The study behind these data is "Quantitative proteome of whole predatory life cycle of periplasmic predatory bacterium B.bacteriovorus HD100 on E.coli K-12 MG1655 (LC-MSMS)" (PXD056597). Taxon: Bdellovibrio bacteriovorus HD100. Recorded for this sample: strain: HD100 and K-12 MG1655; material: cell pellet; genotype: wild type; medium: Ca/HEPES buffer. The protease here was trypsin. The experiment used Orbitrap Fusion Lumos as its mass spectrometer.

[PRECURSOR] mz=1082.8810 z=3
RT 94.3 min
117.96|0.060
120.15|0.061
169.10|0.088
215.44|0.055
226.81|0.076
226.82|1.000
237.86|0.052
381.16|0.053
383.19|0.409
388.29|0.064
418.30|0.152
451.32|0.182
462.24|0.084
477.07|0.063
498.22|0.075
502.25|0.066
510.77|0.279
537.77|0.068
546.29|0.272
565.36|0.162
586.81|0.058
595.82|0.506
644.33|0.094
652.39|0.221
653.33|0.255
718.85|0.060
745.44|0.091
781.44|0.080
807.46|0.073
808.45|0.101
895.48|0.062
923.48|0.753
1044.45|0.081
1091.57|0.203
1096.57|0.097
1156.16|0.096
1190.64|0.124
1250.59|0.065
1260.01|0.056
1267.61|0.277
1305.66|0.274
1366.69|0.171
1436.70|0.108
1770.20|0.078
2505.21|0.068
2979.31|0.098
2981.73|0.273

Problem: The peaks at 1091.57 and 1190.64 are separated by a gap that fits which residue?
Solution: Difference 99.07, in line with valine (V) (residue mass 99.07).

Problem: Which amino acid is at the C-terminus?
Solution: Lysine (K).

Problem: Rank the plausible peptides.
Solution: [TMTpro]-IFENDPAVDMVMTIVGNSNNESNK[TMTpro]
ID confidence: 0.99

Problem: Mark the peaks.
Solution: 383.19 = int(DPAV) | 418.30 = b1 | 451.32 = y1 | 565.36 = b2 | 652.39 = y3 | 781.44 = y4 | 808.45 = b4 | 895.48 = y5 | 923.48 = b5 | 1091.57 = b7 | 1096.57 = y7 | 1190.64 = b8 | 1250.59 = y9-17 | 1267.61 = y9 | 1305.66 = b9 | 1366.69 = y10 | 1436.70 = b10

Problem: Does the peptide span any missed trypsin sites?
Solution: No, none.

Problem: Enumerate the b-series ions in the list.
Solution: b1, b2, b4, b5, b7, b8, b9 and b10.

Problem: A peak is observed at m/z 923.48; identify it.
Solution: The ion at m/z 923.48 is b5, corresponding to the first 5 residues (IFEND), charge 1+.

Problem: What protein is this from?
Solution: NolG efflux transporter (B9G79_10045, A0A1Z3N8S7), residues 592 to 615.